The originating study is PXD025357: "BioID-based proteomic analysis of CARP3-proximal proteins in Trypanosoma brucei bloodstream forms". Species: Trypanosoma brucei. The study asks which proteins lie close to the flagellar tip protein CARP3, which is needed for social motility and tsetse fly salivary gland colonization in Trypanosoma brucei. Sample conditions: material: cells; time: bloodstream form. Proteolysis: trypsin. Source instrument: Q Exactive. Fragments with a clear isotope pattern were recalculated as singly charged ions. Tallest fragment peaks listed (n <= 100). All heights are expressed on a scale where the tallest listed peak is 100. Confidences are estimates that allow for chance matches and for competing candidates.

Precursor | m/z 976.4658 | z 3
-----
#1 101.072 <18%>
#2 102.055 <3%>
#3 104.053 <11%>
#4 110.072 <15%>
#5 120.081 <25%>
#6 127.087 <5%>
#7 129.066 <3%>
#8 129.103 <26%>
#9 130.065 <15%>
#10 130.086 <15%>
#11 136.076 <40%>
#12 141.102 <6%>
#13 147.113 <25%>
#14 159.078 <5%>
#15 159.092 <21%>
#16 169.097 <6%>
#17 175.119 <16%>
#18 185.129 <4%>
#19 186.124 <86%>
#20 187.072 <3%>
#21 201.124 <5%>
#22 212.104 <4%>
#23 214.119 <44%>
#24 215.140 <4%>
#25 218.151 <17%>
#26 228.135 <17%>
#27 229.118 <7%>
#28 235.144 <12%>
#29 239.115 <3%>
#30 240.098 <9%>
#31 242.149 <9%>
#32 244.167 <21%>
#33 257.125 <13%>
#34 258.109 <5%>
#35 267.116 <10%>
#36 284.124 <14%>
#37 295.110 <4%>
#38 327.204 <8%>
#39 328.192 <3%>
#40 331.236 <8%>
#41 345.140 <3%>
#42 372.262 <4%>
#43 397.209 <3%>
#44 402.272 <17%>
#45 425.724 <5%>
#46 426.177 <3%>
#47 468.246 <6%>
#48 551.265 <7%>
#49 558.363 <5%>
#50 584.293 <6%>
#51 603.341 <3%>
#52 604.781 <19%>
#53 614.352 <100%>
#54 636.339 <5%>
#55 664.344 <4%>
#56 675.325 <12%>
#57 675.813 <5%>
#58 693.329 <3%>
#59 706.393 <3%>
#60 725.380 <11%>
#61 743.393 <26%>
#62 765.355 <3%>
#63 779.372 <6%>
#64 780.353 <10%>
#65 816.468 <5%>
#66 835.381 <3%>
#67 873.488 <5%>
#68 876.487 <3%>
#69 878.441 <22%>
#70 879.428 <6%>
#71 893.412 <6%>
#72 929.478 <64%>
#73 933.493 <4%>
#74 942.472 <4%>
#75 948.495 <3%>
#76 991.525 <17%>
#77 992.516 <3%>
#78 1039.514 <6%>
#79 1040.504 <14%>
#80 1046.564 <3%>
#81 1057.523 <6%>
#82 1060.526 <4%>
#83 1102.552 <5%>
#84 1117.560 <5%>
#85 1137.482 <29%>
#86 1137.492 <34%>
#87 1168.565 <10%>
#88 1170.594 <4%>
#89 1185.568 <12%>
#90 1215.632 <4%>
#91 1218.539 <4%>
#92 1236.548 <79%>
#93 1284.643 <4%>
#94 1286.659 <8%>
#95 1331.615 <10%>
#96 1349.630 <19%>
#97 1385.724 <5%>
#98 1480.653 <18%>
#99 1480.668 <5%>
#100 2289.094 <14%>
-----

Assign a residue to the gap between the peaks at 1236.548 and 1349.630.
The residue mass of leucine or isoleucine (L/I) is 113.084, which matches the gap of 113.082.

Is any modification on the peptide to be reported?
No, none.

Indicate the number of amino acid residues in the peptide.
26 residues long.

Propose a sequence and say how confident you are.
SSPLHGNAEEDVIMYVQQWEPDALAK - 99%

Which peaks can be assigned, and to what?
147.113 [y1], 218.151 [y2], 331.236 [y3], 402.272 [y4], 614.352 [y6], 743.393 [y7], 929.478 [y8], 1057.523 [y9], 1284.643 [y11], 693.329 [b7], 893.412 [b9], 1137.482 [b11], 1236.548 [b12], 1349.630 [b13], 675.325 [b13++], 1480.668 [b14], 129.103 [y1-H2O], 130.086 [y1-NH3], 201.124 [y2-NH3], 725.380 [y7-H2O], 1039.514 [y9-H2O], 1040.504 [y9-NH3], 1168.565 [y10-NH3], 584.293 [y10-H2O++], 1218.539 [b12-H2O], 1331.615 [b13-H2O], 159.078 [internal DA-CO], 185.129 [internal AL], 187.072 [internal DA], 228.135 [internal VQ], 257.125 [internal QQ], 267.116 [internal MY-CO], 284.124 [internal PDA], 295.110 [internal MY], 397.209 [internal PDAL], 468.246 [internal PDALA], 101.072 [Q immonium], 102.055 [E immonium], 104.053 [M immonium], 110.072 [H immonium], 136.076 [Y immonium], 159.092 [W immonium]

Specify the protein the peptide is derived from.
Phosphatidylinositol 4-phosphate 5-kinase (Tb07.21H15.560, Q57XR1), residues 660 to 685.

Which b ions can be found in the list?
b7, b9, b11, b12, b13 and b14.

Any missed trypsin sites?
No missed sites.